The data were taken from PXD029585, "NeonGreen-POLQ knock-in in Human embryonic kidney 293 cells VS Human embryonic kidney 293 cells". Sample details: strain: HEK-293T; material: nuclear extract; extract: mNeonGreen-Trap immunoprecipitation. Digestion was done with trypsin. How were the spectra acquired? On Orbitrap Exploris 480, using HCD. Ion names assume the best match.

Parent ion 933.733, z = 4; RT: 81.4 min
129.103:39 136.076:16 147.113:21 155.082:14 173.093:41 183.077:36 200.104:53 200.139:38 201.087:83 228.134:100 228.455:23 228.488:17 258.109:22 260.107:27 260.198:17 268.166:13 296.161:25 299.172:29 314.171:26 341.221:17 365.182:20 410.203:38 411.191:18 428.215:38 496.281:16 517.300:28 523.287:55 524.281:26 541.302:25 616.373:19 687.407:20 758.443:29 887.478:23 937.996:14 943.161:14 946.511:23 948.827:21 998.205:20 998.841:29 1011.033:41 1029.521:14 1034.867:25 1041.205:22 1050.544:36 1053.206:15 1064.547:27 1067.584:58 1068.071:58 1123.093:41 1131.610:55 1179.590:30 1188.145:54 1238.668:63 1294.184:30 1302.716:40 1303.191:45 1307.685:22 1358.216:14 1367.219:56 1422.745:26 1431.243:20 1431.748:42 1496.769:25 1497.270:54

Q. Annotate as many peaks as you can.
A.
* 129.103 = y1-H2O
* 136.076 = immonium Y
* 147.113 = y1
* 173.093 = a2
* 183.077 = b2-H2O
* 200.104 = int AQ
* 200.139 = int LN-CO
* 201.087 = b2
* 228.134 = int LN
* 258.109 = int QE
* 260.107 = int QM
* 260.198 = y2
* 296.161 = b3-H2O
* 299.172 = int ALN
* 314.171 = b3
* 341.221 = int LNL
* 410.203 = b4-H2O
* 411.191 = b4-NH3
* 428.215 = b4
* 517.300 = y4
* 523.287 = b5-H2O
* 541.302 = b5
* 616.373 = y5
* 687.407 = y6
* 758.443 = y7
* 887.478 = y8
* 937.996 = y16-NH3++
* 946.511 = y16++
* 1011.033 = y17++
* 1050.544 = y9
* 1064.547 = y27+++
* 1067.584 = y18++
* 1123.093 = y19-NH3++
* 1131.610 = y19++
* 1179.590 = y10
* 1188.145 = y20++
* 1238.668 = y21++
* 1294.184 = y22-NH3++
* 1307.685 = y11
* 1358.216 = y23-H2O++
* 1367.219 = y23++
* 1422.745 = y24-NH3++
* 1431.243 = y24++
* 1431.748 = y24++ M+1
* 1496.769 = y25++
* 1497.270 = y25++ M+1

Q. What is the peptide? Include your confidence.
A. EALNLAQMQEQTLQLEQQSKLKEYEAAVEQLK (almost certain, 99%)

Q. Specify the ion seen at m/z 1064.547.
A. m/z 1064.547 = y27+++; the last 27 residues (AQMQEQTLQLEQQSKLKEYEAAVEQLK), charge 3+.

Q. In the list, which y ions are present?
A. y1, y2, y4, y5, y6, y7, y8, y9, y10, y11, y16, y17, y18, y19, y20, y21, y23, y24, y25 and y27.

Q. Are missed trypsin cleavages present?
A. 2 missed, following K20 and K22.